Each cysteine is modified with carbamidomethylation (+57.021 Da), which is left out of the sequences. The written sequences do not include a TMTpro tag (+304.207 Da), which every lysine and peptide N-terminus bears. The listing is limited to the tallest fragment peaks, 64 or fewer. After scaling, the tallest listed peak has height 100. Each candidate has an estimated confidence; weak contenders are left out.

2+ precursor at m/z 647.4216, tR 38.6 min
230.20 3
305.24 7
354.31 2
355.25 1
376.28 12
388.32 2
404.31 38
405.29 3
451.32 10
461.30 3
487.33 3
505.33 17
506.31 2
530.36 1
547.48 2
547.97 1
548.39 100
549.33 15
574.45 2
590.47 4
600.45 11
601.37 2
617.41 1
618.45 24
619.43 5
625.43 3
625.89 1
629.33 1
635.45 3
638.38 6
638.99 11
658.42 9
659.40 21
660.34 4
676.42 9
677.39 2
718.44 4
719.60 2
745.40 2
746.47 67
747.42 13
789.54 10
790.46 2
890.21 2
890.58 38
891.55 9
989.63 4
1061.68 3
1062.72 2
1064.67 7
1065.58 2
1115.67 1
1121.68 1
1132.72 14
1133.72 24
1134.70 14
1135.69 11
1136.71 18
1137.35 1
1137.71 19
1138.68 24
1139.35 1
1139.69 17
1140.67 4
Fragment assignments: 451.32: y(1) +K, 548.39: y(2) +P, 619.43: y(3) +A, 676.42: y(4) +G, 789.54: y(5) +L, 505.33: b(2) +IS, 618.45: b(3) +L, 746.47: b(5) +GA, 659.40: y(4)-NH3, 487.33: b(2)-H2O, 600.45: b(3)-H2O, 590.47: a(3), 718.44: a(5), 658.42: y(4)-H2O or b(4)-NH3, 638.38: precursor-H2O²⁺, 506.31: b(2) M+1, 549.33: y(2) M+1, 660.34: y(4)-NH3 M+1, 677.39: y(4) M+1, 747.42: b(5) M+1, 790.46: y(5) M+1
Peptide candidates:
1. ISLGAPK (confidence 0.98)
Modifications: only the fixed ones
Chemical formula: C47[13C]14H106N10[15N]4O15
Share of listed intensity explained: 51%
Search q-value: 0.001
Source protein: Oxygen-regulated protein 1 (RP1, P56715)
Residues: 785-791
Neutral mass: 1292.829 Da
Residues the ladder does not order: I1-S2

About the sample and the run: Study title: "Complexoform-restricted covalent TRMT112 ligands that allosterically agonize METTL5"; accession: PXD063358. Sample source (organism): Homo sapiens. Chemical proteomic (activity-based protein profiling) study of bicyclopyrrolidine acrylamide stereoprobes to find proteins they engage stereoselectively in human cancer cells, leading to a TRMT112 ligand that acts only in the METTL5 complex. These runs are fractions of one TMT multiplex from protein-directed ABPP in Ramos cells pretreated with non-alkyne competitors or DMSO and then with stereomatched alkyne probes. Digestion of the proteins employed trypsin. Method used for fragmentation: CID. The fragment scans are low resolution (about ±0.5 m/z).